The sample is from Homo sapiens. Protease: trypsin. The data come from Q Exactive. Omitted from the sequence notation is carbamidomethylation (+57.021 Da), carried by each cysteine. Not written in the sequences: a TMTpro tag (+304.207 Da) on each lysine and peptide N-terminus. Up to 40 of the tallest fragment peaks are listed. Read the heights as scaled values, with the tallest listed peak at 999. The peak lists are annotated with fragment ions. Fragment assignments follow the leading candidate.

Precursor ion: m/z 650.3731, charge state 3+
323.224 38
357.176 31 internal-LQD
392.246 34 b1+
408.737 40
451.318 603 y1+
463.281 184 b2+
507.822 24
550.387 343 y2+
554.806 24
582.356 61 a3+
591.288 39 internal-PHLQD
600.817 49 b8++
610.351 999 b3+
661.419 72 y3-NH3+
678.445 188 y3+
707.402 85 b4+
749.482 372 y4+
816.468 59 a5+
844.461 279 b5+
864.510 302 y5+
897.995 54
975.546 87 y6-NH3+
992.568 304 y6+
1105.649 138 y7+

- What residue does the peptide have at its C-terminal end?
  Residue: lysine (K).

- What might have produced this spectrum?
  SAFPHLQDAQVK - 99%